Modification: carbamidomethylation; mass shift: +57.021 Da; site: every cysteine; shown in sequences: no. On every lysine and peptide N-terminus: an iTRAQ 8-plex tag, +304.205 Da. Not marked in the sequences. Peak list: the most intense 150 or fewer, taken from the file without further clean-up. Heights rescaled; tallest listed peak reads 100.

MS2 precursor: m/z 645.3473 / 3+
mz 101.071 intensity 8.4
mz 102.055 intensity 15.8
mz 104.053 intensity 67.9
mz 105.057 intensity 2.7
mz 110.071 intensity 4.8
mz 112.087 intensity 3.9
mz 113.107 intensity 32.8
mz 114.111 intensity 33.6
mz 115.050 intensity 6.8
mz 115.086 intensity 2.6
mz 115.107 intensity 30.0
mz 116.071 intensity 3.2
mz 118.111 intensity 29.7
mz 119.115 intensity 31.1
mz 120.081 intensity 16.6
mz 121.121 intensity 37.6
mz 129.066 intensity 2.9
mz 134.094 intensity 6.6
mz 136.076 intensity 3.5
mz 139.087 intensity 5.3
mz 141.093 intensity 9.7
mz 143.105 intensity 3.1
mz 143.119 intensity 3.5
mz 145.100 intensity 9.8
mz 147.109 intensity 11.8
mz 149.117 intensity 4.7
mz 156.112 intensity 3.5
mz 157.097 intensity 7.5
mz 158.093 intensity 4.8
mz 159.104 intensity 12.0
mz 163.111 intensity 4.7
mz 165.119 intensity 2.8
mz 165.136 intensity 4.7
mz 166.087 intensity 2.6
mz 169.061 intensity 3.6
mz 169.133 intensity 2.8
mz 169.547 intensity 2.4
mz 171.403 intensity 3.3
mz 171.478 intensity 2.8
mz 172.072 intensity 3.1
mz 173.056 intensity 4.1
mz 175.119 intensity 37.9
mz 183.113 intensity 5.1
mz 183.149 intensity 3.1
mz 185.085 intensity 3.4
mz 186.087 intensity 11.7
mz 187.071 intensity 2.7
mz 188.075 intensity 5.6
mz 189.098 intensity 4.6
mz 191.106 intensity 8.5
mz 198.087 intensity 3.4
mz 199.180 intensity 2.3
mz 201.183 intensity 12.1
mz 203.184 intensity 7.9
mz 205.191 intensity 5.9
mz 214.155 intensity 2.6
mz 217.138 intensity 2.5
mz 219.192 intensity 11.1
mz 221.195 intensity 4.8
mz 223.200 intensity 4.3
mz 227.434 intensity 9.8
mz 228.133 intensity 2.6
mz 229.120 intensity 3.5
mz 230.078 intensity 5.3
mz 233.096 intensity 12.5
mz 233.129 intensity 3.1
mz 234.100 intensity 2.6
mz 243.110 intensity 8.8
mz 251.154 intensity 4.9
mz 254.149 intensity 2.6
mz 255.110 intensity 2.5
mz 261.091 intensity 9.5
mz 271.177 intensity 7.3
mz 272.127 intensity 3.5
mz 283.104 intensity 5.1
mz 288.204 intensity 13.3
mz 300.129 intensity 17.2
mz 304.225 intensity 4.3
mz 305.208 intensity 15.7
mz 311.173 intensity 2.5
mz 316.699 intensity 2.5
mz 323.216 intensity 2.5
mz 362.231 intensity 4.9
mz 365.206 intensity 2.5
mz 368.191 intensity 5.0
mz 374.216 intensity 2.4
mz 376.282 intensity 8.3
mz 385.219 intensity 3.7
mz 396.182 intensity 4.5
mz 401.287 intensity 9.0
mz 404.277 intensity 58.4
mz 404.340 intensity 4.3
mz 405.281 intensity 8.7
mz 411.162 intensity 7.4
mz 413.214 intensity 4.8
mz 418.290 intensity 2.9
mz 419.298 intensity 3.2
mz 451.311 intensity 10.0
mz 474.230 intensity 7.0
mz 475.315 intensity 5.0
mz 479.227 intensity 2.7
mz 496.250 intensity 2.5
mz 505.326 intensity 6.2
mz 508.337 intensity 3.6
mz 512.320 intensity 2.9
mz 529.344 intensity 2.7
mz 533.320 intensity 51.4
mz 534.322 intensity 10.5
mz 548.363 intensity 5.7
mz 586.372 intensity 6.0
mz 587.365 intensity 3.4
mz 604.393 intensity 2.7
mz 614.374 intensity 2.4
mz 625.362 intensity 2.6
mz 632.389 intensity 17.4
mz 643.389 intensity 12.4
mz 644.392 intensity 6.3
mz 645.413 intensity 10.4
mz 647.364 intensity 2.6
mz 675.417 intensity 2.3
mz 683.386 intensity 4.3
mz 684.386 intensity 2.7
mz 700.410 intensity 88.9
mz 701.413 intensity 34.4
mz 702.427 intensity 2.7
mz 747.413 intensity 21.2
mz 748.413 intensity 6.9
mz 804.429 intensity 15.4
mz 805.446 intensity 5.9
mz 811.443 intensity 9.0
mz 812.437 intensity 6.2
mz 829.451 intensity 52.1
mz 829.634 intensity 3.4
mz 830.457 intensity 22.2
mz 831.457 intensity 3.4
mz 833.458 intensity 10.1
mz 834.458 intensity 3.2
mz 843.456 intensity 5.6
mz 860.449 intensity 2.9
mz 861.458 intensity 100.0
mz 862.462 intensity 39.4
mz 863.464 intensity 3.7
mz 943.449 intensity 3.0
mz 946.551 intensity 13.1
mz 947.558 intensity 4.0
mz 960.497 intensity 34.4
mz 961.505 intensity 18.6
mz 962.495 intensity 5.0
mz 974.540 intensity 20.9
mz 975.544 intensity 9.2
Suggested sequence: VEVDGGIMEGGGQILR, secure, 99%
Modified residues: only the fixed ones | Error: -2.3 ppm | Share of listed intensity explained: 73% | Bond coverage: 15 of 15 | Stretches of unproven order: none
Peak labels: 861.458: b6+, 700.410: y7+, 104.053: M immonium, 404.277: b1+, 829.451: y8+, 533.320: b2+, 862.462: b6+ isotope, 175.119: y1+, 121.121: reporter, 960.497: y9+, 701.413: y7+ isotope, 114.111: reporter, 113.107: reporter, 119.115: reporter, 115.107: reporter, 118.111: reporter, 830.457: y8+ isotope, 747.413: b4+, 974.540: b7+, 961.505: y9+ isotope, 632.389: b3+, 300.129: internal-GGGQ, 102.055: E immonium, 804.429: b5+, 288.204: y2+, 946.551: a7+, 233.096: internal-ME-CO, 643.389: y6+, 186.087: internal-GQ, 534.322: b2+ isotope, 261.091: internal-ME, 975.544: b7+ isotope, 401.287: y3+, 811.443: y8-H2O+, 243.110: internal-GGQ, 405.281: b1+ isotope, 101.071: Q immonium, 376.282: a1+, 271.177: y2-NH3+, 748.413: b4+ isotope, 115.050: internal-GG, 644.392: y6+ isotope, 505.326: a2+, 586.372: y5+, 843.456: b6-H2O+, 230.078: internal-DGG, 158.093: y1-NH3+, 683.386: y7-NH3+, 173.056: internal-DG, 947.558: a7+ isotope, 112.087: R-NH3 immonium, 863.464: b6+ 2nd isotope, 169.061: internal-EG-H2O, 229.120: internal-EV, 831.457: y8+ 2nd isotope, 172.072: internal-GGG, 943.449: y9-NH3+, 512.320: y4-NH3+, 684.386: y7-NH3+ isotope, 105.057: M immonium isotope, 187.071: internal-EG, 529.344: y4+, 604.393: a3+, 234.100: internal-ME-CO isotope, 228.133: internal-GGI, 614.374: b3-H2O+

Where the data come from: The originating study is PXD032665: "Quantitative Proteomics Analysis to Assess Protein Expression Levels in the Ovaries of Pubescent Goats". Organism(s): Capra hircus. Conditions of this sample: strain: Anhui white goat; material: ovary; itraq mix: prepubertal and pubertal ovaries. Protein digestion was performed with trypsin. Instrument of acquisition: Q Exactive HF.